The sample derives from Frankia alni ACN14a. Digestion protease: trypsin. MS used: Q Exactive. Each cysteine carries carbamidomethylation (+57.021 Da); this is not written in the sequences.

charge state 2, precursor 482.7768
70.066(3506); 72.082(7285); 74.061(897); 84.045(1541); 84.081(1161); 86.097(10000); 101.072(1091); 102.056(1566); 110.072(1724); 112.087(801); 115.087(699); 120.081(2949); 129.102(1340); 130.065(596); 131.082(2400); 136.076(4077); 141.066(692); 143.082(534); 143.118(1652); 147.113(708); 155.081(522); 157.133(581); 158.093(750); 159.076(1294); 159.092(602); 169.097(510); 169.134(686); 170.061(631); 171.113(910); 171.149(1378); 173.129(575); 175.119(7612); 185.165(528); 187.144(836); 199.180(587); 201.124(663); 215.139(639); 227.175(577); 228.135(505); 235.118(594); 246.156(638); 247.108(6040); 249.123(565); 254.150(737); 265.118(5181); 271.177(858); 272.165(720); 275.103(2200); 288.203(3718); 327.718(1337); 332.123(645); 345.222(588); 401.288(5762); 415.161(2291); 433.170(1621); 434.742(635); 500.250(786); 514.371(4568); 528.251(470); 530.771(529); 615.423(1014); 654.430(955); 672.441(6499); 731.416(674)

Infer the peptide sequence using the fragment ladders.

Precursor m/z 482.7768 at 2+ works out to 963.539 Da neutral mass.

y series, C-terminal end first, starting from the mass of water plus a proton (19.018):
y1 175.119: +156.101 = R
y2 288.203: +113.084 = L/I
y3 401.288: +113.085 = L/I
y4 514.371: +113.083 = L/I
y5 615.423: +101.052 = T
y6 672.441: +57.018 = G
Subtract the last y ion from the whole peptide (MH+): 292.11 = tentatively E + Y, order unknown

Putting the steps together: <292.11>GTLLLR. This is not a full sequence. I and L are not distinguished.

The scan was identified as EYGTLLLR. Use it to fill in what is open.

Gap 292.11 -> EY (292.106)
Whole peptide: calculated 963.539 Da, measured 963.539.

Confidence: very strong, 99%
Assignments:
86.097: imm(L/I)
175.119: y1
672.441: y6
401.288: y3
265.118: a2
514.371: y4
136.076: imm(Y)
288.203: y2
131.082: int(GT-CO)
275.103: b2-H2O
433.170: b4-H2O
102.056: a1
84.045: imm(E-H2O)
327.718: y6-H2O²⁺
159.076: int(GT)
615.423: y5
654.430: y6-H2O
74.061: imm(T)
271.177: y2-NH3
187.144: int(TL-CO)
112.087: imm(R-NH3)
158.093: y1-NH3
141.066: int(GT-H2O)
332.123: b3-H2O
215.139: int(TL)
199.180: int(LL-CO)
227.175: int(LL)